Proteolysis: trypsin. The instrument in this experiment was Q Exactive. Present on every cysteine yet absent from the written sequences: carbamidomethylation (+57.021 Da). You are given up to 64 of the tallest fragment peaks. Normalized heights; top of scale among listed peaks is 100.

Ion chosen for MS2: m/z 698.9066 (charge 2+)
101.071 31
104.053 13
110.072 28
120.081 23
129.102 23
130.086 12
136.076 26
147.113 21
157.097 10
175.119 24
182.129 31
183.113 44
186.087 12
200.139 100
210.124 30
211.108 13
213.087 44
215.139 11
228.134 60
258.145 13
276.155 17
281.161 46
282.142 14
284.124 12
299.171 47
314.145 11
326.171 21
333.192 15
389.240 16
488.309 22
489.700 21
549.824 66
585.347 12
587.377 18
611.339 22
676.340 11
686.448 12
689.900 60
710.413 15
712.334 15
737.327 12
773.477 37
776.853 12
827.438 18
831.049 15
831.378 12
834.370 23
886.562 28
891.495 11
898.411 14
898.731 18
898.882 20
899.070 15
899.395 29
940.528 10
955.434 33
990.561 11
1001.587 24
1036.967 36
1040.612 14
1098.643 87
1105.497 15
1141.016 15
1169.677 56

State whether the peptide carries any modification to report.
Nope.

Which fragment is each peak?
| m/z | ion |
|---|---|
| 101.071 | a1 |
| 129.102 | y1-H2O |
| 130.086 | y1-NH3 |
| 147.113 | y1 |
| 200.139 | a2 |
| 210.124 | b2-H2O |
| 211.108 | b2-NH3 |
| 213.087 | int PD |
| 228.134 | b2 |
| 258.145 | y2-H2O |
| 276.155 | y2 |
| 281.161 | b3-H2O |
| 282.142 | b3-NH3 |
| 284.124 | int APD |
| 299.171 | b3 |
| 326.171 | int PDL |
| 389.240 | y3 |
| 488.309 | y4 |
| 549.824 | y10(2+) |
| 585.347 | y11(2+) |
| 587.377 | y5 |
| 611.339 | int PDLSVV |
| 686.448 | y6 |
| 689.900 | p-H2O(2+) |
| 773.477 | y7 |
| 886.562 | y8 |
| 891.495 | b9-H2O |
| 990.561 | b10-H2O |
| 1001.587 | y9 |
| 1098.643 | y10 |
| 1169.677 | y11 |

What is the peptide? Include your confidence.
QVAPDLSVVVIEK
Assignment confidence: confident, 99%